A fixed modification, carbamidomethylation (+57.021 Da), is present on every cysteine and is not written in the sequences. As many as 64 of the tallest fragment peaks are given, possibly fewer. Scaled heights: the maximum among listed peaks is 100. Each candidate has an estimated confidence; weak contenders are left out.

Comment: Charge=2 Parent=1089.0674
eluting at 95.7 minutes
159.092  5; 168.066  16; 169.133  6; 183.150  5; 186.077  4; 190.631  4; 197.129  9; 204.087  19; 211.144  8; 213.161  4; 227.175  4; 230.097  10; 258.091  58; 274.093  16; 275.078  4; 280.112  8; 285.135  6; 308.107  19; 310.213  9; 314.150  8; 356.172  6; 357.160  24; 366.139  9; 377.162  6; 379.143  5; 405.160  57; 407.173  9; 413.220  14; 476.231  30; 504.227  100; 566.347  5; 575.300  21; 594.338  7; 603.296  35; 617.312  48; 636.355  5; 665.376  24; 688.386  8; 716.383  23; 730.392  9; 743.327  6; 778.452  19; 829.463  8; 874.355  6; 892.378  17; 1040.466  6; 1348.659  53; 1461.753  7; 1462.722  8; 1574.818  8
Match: VPCFVIIPLVFHALCNFM
Confidence: strong, 90%
Other candidates: none in contention
Mods: only the fixed ones | Formula: C104H157N23O22S3 | Error: +7.7 ppm | Matched intensity: 64% | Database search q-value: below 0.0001 | From protein: GPI inositol-deacylase (Pgap1, Q3UUQ7) | Species: Mus musculus | Order not fixed by the main ion series: V1-P2, P8-F11, H12-M18
Explained peaks: 892.38 y7 | 1348.66 y11 | 1461.75 y12 | 1574.82 y13 | 197.13 b2 | 357.16 b3 | 504.23 b4 | 603.30 b5 | 716.38 b6 | 829.46 b7 | 169.13 a2 | 476.23 a4 | 575.30 a5 | 688.39 a6 | 310.21 internal PLV | 356.17 internal FHA | 405.16 internal PCF | 407.17 internal CFV | 594.34 internal PLVFH | 617.31 internal PCFVI | 665.38 internal PLVFHA | 730.39 internal PCFVII

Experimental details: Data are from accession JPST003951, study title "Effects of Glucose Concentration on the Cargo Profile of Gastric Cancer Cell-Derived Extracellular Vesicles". The sample material stems from Mus musculus. The study asks how glucose availability shapes the cargo of extracellular vesicles released by gastric cancer cells. GAN-KP mouse gastric cancer cells were cultured in normal glucose, high glucose or long-term high glucose (a model of chronic diabetes), and EVs from the conditioned media were profiled by proteomics and transcriptomics. Recorded for this sample: strain: GAN-KP gastric cancer cells; material: extracellular vesicles from conditioned medium. Peptides were generated by digestion with trypsin. Source instrument: Q Exactive.